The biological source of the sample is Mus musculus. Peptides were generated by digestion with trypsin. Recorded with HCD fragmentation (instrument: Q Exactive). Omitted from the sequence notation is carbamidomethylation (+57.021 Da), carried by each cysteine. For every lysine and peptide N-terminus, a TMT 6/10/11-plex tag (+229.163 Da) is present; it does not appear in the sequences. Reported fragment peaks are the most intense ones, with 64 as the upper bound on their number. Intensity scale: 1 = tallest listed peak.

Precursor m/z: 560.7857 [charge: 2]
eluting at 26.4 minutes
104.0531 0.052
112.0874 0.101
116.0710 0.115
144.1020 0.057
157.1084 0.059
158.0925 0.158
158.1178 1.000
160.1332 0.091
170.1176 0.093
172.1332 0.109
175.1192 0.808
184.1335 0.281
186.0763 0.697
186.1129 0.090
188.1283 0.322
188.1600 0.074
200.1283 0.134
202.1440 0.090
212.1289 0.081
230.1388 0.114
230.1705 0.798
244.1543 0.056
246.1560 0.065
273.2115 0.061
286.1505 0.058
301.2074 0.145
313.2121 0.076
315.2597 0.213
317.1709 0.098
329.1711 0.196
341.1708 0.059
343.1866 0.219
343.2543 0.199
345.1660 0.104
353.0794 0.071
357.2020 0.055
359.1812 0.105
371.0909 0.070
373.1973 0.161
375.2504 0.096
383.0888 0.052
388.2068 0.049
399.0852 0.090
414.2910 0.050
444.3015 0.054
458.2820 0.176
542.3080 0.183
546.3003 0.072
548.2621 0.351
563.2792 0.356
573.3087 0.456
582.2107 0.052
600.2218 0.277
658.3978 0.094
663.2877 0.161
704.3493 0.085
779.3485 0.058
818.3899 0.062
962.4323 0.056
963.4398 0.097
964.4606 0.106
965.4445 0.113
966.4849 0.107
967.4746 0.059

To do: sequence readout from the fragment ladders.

The precursor appears at m/z 560.7857 with charge 2+; its neutral mass is 1119.557 Da.

y series from the C-terminal end, starting value H2O + H+ (19.018):
y1 175.1192: +156.1014 = R
y? 548.2621: +373.1429 = a gap that this step does not resolve
y? 663.2877: +115.0256 = D
Step from the final y ion to the whole peptide (MH+): 457.28 = a gap (could be D + L/I, or E + V, after taking off the terminal +229.16, in either order)

From a start of one proton (1.007), the b ions read from the N-terminal end:
b1 343.2543: +342.2470 = L/I with the terminal +229.16
b2 458.2820: +115.0277 = D
b3 573.3087: +115.0267 = D
b4 704.3493: +131.0406 = M
b5 818.3899: +114.0406 = N
End of the b ladder to MH+ - H2O: 284.16 = a gap (could be Q + R, in either order)

From b 818.3899, y 175.1192 and the neutral mass: 128.06 = Q

Answer: the peptide is LDDMNQR, with calculated mass 1119.555 Da. The masses do not tell L from I, so that choice is not read from the ladders.

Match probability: 99%
Assignments: y1 175.12 | y4 548.26 | y5 663.29 | b1 343.25 | b2 458.28 | b3 573.31 | b4 704.35 | b5 818.39 | y1-18 157.11 | y1-17 158.09 | y2-17 286.15 | a1 315.26 | immonium M 104.05 | immonium R-17 112.09 | tag ion 230.17